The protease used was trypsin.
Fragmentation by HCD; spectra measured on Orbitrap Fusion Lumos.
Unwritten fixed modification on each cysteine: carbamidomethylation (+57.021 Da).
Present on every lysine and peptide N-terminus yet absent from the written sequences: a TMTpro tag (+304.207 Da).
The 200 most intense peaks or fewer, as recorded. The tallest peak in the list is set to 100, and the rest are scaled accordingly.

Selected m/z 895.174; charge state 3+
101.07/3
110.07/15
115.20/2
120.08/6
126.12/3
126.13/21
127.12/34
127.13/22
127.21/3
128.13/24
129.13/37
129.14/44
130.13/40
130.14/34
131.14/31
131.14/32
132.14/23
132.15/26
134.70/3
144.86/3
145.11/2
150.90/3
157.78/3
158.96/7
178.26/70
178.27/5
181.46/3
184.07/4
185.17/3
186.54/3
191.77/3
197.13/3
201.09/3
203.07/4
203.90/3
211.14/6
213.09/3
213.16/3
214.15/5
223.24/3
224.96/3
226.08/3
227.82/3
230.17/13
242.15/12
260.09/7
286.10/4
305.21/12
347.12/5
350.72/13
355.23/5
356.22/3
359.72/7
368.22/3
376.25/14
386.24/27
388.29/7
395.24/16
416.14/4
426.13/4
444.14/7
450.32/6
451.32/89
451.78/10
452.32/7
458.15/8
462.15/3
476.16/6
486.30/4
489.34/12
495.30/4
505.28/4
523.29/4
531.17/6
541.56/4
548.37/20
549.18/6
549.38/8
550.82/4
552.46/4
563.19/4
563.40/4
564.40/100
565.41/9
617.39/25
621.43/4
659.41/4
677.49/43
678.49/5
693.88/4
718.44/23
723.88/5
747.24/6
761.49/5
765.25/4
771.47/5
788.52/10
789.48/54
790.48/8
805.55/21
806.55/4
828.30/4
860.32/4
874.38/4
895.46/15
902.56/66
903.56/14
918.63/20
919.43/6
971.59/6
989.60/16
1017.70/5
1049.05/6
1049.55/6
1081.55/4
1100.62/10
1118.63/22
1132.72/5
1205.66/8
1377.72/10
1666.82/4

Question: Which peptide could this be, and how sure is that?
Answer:
#1 ALQTALSESGDSSDVLQILK [secure]

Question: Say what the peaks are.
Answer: 101.07: imm(Q), 126.12: tag reporter, 126.13: tag reporter, 127.12: tag reporter, 127.13: tag reporter, 128.13: tag reporter, 129.13: tag reporter, 129.14: tag reporter, 130.13: tag reporter, 130.14: tag reporter, 131.14: tag reporter, 131.14: tag reporter, 132.14: tag reporter, 132.15: tag reporter, 185.17: int VL-CO, 203.07: int DS, 213.16: int VL, 214.15: int LQ-CO, 242.15: int LQ, 260.09: int SGD, 305.21: intact tag, 347.12: int SGDS, 355.23: int LQI, 376.25: b1, 451.32: y1, 452.32: y1 13C, 489.34: b2, 564.40: y2, 565.41: y2 13C, 617.39: b3, 677.49: y3, 678.49: y3 13C, 718.44: b4, 761.49: a5, 771.47: b5-H2O, 788.52: y4-NH3, 789.48: b5, 790.48: b5 13C, 805.55: y4, 806.55: y4 13C, 902.56: b6, 903.56: b6 13C, 918.63: y5, 971.59: b7-H2O, 989.60: b7, 1017.70: y6, 1100.62: b8-H2O, 1118.63: b8, 1132.72: y7, 1205.66: b9, 1377.72: b11, 1666.82: b14

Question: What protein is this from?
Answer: Tumor necrosis factor receptor type 1-associated DEATH domain protein (Tradd, Q3U0V2), residues 44 to 63.